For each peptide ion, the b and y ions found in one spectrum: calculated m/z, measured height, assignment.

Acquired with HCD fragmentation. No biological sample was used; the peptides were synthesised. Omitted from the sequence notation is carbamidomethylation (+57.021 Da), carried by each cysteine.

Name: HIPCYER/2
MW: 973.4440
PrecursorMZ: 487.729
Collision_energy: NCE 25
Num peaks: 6
175.119 2 y1
251.150 49 b2
362.658 2 y5++
419.200 2 y6++
724.308 100 y5
837.392 3 y6

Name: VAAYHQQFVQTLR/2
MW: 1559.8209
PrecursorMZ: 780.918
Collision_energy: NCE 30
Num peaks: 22
171.113 20 b2
175.119 29 y1
242.150 38 b3
288.203 9 y2
389.251 11 y3
405.213 4 b4
517.309 21 y4
542.272 23 b5
578.815 100 y9++
616.378 14 y5
660.346 46 y10++
670.331 24 b6
695.865 52 y11++
731.383 32 y12++
763.446 36 y6
798.389 12 b7
891.505 65 y7
945.458 11 b8
1019.563 93 y8
1044.526 9 b9
1156.622 49 y9
1319.686 7 y10

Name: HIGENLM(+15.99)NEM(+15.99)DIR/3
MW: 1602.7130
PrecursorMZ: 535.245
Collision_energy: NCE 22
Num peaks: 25
175.119 13 y1
251.150 7 b2
276.132 2 b5++
288.203 35 y2
332.674 30 b6++
340.158 2 y5++
397.179 22 y6++
403.230 12 y3
406.192 61 b7++
437.214 7 b4
463.213 8 b8++
470.697 36 y7++
527.239 18 y8++
527.735 27 b9++
550.265 38 y4
551.257 85 b5
658.766 5 b11++
664.341 94 b6
677.292 2 y11++
679.308 21 y5
793.351 100 y6
811.377 30 b7
925.420 8 b8
940.386 26 y7
1054.462 3 b9

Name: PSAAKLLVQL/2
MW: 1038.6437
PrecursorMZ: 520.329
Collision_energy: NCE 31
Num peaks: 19
132.102 34 y1
185.092 54 b2
228.134 26 b5++
256.129 23 b3
260.160 49 y2
327.166 36 b4
341.218 19 b7++
359.229 11 y3
390.753 15 b8++
454.782 25 b9++
455.261 38 b5
568.345 44 b6
681.429 64 b7
713.492 18 y6
780.498 100 b8
784.529 21 y7
855.566 34 y8
908.556 14 b9
942.598 63 y9

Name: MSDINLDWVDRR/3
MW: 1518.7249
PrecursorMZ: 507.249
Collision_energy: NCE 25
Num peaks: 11
166.114 2 y2++
219.080 6 b2
331.220 4 y2
334.107 3 b3
366.201 4 y5++
480.257 2 y7++
537.278 9 y8++
593.820 14 y9++
651.333 42 y10++
694.849 100 y11++
731.395 1 y5

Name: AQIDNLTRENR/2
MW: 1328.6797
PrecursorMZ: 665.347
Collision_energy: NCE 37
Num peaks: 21
175.119 29 y1
200.103 77 b2
289.162 45 y2
313.187 3 b3
338.180 2 y5++
394.722 4 y6++
418.204 9 y3
428.214 1 b4
451.744 100 y7++
509.257 6 y8++
565.799 10 y9++
574.306 1 y4
629.829 4 y10++
655.341 3 b6
675.353 3 y5
902.480 3 y7
912.490 7 b8
1017.507 3 y8
1041.532 13 b9
1130.591 3 y9
1155.575 8 b10

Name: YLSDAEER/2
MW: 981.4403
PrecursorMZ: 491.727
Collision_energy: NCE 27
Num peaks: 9
175.119 2 y1
277.155 18 b2
304.162 4 y2
364.187 1 b3
433.204 2 y3
504.241 11 y4
619.268 8 y5
706.300 100 y6
819.384 11 y7

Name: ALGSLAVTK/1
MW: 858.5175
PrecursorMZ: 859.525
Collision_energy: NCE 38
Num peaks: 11
147.113 37 y1
185.128 73 b2
242.150 31 b3
248.160 77 y2
329.182 100 b4
347.229 22 y3
418.266 27 y4
442.266 21 b5
513.303 16 b6
531.350 12 y5
675.404 15 y7

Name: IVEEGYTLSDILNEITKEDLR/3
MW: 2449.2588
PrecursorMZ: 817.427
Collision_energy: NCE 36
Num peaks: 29
175.119 12 y1
213.160 48 b2
288.203 100 y2
342.202 11 b3
403.230 10 y3
471.245 2 b4
532.273 10 y4
559.296 3 y9++
615.838 4 y10++
660.367 11 y5
672.380 3 y11++
729.894 2 y12++
761.415 28 y6
773.410 8 y13++
829.952 5 y14++
874.499 18 y7
880.475 5 y15++
962.007 1 y16++
990.518 3 y17++
1003.542 13 y8
1055.039 2 y18++
1117.585 33 y9
1119.560 5 y19++
1230.669 28 y10
1343.753 10 y11
1458.780 10 y12
1545.812 19 y13
1658.896 5 y14
1759.944 3 y15

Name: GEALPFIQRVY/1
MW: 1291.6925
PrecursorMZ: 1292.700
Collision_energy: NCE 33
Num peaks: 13
258.108 26 b3
371.193 12 b4
437.251 14 y3
468.245 9 b5
565.309 16 y4
615.314 27 b6
678.393 13 y5
728.398 19 b7
922.515 38 y7
1012.557 79 b9
1035.599 10 y8
1106.636 100 y9
1111.626 42 b10

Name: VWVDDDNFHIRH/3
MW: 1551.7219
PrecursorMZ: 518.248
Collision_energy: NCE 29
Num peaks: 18
156.077 46 y1
281.664 2 y4++
286.155 49 b2
312.178 18 y2
385.223 2 b3
412.220 8 y6++
425.262 16 y3
469.733 9 y7++
527.247 18 y8++
562.321 19 y4
584.760 52 y9++
634.294 100 y10++
709.389 6 y5
727.334 25 y11++
823.432 7 y6
938.459 3 y7
1053.486 4 y8
1168.513 9 y9

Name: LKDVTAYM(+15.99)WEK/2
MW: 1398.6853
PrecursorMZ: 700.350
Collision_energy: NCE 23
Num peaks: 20
147.113 8 y1
242.186 50 b2
276.155 3 y2
357.213 23 b3
456.282 24 b4
462.235 7 y3
557.329 10 b5
609.270 9 y4
627.297 2 b10++
628.366 13 b6
643.808 42 y10++
772.333 18 y5
791.430 6 b7
843.371 28 y6
938.465 4 b8
944.418 60 y7
1043.487 22 y8
1124.544 3 b9
1158.514 100 y9
1253.587 8 b10